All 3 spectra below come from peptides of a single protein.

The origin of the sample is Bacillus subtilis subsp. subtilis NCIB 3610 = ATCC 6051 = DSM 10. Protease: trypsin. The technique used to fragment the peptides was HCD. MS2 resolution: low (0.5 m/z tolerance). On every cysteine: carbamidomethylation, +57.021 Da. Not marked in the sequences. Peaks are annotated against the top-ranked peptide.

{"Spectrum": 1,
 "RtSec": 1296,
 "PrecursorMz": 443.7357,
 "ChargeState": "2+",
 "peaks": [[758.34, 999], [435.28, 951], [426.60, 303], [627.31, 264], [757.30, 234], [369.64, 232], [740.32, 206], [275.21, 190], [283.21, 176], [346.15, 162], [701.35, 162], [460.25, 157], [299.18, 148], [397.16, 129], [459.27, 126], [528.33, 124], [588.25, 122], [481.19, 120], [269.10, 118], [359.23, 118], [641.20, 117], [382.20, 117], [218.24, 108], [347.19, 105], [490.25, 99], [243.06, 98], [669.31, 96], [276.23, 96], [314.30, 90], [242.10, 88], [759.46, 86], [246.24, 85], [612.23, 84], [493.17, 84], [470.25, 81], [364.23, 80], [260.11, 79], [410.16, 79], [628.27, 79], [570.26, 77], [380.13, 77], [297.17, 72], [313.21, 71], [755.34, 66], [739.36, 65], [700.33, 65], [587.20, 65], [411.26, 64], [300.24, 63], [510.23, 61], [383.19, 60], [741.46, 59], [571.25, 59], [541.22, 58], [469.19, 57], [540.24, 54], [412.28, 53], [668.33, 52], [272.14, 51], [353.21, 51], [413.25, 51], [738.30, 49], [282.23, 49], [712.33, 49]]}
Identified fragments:
y2	246.24
y3	359.23
y4	490.25
y5	627.31
y5 2+	314.30
y6	755.34
b2	260.11
b3	397.16
b5	641.20
b6	740.32
b2-H2O	242.10
b2-NH3	243.06
b3-NH3	380.13
b4-H2O	510.23
a6	712.33
y5 isotope	628.27
b6 isotope	741.46
Suggested sequence: MQHMLVK (99%)

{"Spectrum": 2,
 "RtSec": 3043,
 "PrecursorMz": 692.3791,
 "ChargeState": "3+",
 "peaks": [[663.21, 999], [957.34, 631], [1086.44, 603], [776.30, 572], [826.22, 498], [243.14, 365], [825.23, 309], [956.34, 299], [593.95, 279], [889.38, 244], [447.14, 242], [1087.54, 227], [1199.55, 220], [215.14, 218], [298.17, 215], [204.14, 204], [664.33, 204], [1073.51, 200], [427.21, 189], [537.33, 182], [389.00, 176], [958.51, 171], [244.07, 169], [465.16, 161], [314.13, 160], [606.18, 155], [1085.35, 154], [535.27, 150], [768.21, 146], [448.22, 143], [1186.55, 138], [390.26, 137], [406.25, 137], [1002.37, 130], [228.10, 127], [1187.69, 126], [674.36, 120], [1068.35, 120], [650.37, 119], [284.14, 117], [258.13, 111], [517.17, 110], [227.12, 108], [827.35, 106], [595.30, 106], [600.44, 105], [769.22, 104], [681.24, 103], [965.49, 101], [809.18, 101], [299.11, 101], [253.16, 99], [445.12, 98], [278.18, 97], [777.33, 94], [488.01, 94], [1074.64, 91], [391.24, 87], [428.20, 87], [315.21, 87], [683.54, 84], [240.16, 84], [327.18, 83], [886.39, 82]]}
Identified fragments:
y2	278.18
y4	535.27
y5	606.18
y6	663.21
y7	776.30
y8	889.38
y8 2+	445.12
y16 2+	826.22
b2	228.10
b3	327.18
b12	1186.55
b12 2+	593.95
b13 2+	650.37
y4-H2O	517.17
b4-H2O or y3	406.25
y10 2+ or b11 2+	537.33
b10 or y9	1002.37
y10 or b11	1073.51
y6 isotope	664.33
y7 isotope	777.33
b12 isotope	1187.69
Suggested sequence: VKVPGETGYAALLLGAEQMK (99%)

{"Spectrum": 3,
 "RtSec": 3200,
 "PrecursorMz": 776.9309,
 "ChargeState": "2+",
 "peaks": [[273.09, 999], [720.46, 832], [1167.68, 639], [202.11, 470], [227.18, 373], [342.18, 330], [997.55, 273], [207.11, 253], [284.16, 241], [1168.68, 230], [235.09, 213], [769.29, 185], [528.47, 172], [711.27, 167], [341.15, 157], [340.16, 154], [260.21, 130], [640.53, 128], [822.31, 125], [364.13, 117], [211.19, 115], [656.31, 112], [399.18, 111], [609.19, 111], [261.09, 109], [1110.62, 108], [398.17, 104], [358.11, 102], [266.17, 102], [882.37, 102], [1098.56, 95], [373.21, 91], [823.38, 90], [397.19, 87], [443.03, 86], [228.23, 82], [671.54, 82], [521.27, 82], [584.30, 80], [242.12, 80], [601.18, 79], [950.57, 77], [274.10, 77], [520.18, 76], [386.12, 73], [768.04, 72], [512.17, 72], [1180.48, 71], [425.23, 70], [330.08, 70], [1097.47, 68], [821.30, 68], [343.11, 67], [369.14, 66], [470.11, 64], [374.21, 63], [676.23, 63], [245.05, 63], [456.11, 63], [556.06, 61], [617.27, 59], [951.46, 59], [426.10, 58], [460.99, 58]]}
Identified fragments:
y2	284.16
y3	397.19
y5	656.31
y7	882.37
y8	997.55
y9	1110.62
y9 2+	556.06
y10	1167.68
y10 2+	584.30
b2	202.11
b3	273.09
b4	386.12
y2-H2O	266.17
b4-NH3	369.14
b5-H2O	425.23
a3	245.05
a4	358.11
prec-H2O 2+	768.04
y10 isotope	1168.68
Suggested sequence: SNAIGLDIIQMIHK (99%)

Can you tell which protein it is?
Probable 3-hydroxyacyl-CoA dehydrogenase (fadN, O32178).

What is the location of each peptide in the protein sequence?
SNAIGLDIIQMIHK (499-512), VKVPGETGYAALLLGAEQMK (701-720), MQHMLVK (777-783).

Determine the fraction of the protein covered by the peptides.
In residues: 41 of 789, or 5%.